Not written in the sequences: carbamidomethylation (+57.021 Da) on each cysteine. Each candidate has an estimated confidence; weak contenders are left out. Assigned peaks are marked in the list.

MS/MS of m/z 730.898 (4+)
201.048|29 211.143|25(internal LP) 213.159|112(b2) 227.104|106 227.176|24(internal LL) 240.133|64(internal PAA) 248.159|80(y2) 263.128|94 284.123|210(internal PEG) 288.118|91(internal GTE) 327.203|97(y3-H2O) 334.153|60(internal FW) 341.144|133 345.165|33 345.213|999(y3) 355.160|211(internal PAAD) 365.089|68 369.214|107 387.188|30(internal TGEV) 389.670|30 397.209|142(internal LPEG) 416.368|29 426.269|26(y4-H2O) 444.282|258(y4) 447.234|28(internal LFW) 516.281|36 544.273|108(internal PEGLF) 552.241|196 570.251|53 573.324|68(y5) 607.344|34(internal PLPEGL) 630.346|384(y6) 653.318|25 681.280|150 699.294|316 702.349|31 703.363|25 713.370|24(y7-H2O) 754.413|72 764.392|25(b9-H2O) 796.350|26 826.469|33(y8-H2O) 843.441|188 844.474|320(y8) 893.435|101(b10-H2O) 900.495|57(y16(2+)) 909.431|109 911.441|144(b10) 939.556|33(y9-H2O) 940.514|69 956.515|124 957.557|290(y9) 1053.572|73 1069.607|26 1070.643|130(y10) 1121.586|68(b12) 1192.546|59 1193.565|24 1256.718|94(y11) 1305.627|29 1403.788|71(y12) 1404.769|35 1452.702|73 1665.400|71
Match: VLPAADGGTEPLPEGLFWLLLTGEVPTK - fairly confident, 90%
PTMs: none
Calculated mass: 2919.5634 Da
Bonds covered: 13 of 27
Measured neutral mass: 2919.563 Da
Order taken from the database: V1-L2, P3-E10, P11-L12, P13-L16, L21-T22, T27-K28

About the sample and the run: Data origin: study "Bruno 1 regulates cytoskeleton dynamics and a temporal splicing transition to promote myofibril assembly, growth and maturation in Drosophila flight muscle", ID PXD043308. Organism: Drosophila melanogaster. The sample: material: flight muscle. Enzymatic digestion was performed using trypsin. The instrument in this experiment was Q Exactive HF; ions were fragmented by HCD.